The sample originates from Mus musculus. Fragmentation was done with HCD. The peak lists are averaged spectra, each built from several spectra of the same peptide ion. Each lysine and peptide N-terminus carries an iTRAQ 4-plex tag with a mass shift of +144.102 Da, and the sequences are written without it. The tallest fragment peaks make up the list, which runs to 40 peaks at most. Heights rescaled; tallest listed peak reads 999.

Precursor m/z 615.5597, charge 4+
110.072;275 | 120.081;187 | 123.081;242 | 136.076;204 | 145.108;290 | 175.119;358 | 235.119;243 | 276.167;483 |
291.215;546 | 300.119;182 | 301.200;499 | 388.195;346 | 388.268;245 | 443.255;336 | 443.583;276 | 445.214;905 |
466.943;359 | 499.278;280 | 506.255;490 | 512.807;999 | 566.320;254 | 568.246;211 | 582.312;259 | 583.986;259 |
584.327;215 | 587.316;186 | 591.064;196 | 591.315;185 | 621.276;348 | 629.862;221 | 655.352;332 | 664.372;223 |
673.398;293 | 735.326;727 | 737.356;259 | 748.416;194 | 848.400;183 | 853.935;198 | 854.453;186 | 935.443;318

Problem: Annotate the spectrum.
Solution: 175.119 (y1); 276.167 (y2); 506.255 (y4); 621.276 (y5); 735.326 (y6); 848.400 (y7); 935.443 (y8); 388.195 (b2); 445.214 (b3); 655.352 (b5); 512.807 (b7^2); 629.862 (b9^2); 664.372 (b10-H3PO4^2); 853.935 (b13-H2O^2); 854.453 (b13-NH3^2); 591.064 (parent-H3PO4^4); 235.119 (PH internal); 110.072 (imm(H)); 145.108 (whole tag); 591.315 (parent-H3PO4^4 M+1)

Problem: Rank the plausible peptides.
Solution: QDGPLPKPHS(ph)VSLNDTETR
Confidence: strong
Also possible: QDGPLPKPHSVS(ph)LNDTETR (very weak)

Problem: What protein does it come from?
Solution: Vesicle-associated membrane protein-associated protein A (Vapa, Q9WV55), residues 155 to 173.

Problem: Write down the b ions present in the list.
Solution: b2, b3, b5, b7 and b9.

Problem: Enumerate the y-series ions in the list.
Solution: y1, y2, y4, y5, y6, y7 and y8.